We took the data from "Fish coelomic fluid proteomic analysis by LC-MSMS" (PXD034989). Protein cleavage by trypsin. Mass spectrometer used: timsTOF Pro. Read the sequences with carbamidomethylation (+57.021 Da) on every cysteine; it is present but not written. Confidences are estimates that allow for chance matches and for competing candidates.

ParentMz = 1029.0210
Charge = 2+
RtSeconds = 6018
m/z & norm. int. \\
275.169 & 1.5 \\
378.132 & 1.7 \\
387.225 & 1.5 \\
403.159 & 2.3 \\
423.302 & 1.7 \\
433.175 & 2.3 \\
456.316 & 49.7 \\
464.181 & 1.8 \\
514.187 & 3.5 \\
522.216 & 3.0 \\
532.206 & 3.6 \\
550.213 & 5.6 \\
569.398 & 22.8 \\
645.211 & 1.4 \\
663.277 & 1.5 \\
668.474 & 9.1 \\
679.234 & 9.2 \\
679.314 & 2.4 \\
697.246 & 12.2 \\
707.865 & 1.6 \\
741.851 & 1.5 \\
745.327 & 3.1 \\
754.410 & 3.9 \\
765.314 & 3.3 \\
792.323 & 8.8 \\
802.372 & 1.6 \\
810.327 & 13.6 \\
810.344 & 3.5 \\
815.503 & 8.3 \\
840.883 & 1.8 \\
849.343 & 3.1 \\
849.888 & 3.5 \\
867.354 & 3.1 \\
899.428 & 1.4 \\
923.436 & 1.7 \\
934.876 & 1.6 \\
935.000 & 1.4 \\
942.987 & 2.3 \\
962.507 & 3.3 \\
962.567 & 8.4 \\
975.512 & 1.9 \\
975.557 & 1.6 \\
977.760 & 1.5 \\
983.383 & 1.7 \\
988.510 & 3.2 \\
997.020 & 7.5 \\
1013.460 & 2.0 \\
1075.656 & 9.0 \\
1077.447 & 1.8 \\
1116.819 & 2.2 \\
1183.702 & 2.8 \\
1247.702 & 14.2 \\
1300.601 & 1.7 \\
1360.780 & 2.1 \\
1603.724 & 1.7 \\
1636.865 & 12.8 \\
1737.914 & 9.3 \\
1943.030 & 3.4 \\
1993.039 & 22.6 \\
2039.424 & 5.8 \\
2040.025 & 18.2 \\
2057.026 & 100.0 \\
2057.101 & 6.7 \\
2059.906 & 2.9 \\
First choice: DGFTEM[Oxidation]LGDLFM[Oxidation]VLPVIK - confident, 99%
Modifications: oxidation on M6 and oxidation on M12 | Theoretical neutral mass: 2056.0261 Da | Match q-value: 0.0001 | Measured neutral mass: 2056.027 Da | Order not fixed by the main ion series: D1-G2, P15-K18
Identified fragments: 2057.026 prec | 456.316 y4 | 569.398 y5 | 1247.702 y11 | 810.327 b7 | 1636.865 y14 | 697.246 b6 | 1737.914 y15 | 679.234 b6-H2O | 668.474 y6 | 1075.656 y9 | 792.323 b7-H2O | 962.567 y8 | 815.503 y7 | 997.020 prec-CH4SO++ | 550.213 b5 | 754.410 y13++ | 532.206 b5-H2O | 962.507 y17-H2O++ | 849.343 b8-H2O | 867.354 b8 | 522.216 a5 | 1183.702 y11-CH4SO | 433.175 int. M[Oxidation]LGD | 942.987 y16++ | 403.159 b4-H2O | 1360.780 y12 | 1077.447 b10-H2O | 378.132 int. TEM[Oxidation]